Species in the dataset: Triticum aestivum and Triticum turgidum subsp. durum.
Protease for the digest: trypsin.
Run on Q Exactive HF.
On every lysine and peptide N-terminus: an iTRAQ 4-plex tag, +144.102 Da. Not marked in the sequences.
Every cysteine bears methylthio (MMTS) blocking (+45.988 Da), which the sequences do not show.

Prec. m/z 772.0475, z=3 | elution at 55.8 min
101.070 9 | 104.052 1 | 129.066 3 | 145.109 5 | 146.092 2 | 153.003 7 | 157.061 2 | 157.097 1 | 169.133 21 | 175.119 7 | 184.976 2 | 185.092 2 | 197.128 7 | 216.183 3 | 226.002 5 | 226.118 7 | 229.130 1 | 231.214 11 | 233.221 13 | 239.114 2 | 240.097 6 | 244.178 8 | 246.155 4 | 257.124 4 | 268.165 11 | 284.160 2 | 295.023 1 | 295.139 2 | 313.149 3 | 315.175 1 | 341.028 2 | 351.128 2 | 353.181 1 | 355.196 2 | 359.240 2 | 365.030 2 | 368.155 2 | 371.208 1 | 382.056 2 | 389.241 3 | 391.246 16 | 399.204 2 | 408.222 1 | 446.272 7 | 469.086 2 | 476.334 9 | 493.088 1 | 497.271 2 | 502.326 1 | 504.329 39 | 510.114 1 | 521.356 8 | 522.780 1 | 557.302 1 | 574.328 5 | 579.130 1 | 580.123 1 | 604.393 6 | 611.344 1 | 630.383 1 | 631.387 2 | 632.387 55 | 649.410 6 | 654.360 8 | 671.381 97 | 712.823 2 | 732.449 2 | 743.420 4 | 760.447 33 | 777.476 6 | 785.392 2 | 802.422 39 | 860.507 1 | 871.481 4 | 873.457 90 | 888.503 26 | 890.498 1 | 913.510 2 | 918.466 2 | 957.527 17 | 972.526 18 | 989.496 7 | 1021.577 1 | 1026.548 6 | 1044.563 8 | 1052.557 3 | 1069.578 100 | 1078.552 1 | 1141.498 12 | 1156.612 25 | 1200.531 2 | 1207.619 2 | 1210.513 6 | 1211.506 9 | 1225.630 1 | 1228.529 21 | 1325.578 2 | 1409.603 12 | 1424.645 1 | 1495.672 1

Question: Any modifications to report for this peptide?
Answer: No, none.

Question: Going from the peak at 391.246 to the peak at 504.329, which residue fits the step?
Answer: The separation is 113.083, consistent with leucine or isoleucine (L/I) at residue mass 113.084.

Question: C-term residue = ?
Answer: Arginine (R).

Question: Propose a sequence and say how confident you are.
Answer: VFLQQQCSPVAMQRCLAR (0.99)

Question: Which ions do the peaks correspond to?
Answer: Imm-Q 101.070, Imm-M 104.052, intact tag 145.109, y1 175.119, a1 216.183, y2-NH3 229.130, b1 244.178, y2 246.155, int PVA 268.165, int SPV 284.160, int SPVA 355.196, y3 359.240, b2 391.246, int PVAM 399.204, a3 476.334, b3 504.329, a4 604.393, b4 632.387, a5 732.449, b5-NH3 743.420, b5 760.447, a6 860.507, b6-NH3 871.481, b6 888.503, y12-NH3 1409.603

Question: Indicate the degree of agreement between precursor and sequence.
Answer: The calculated m/z is 772.0459, so the error is +2.1 ppm.

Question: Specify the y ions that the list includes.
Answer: y1, y2 and y3.

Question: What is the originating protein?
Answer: HMW glutenin i-type subunit 3A (Glu-3A, A0A1G4P206, Triticum aestivum), residues 196 to 213.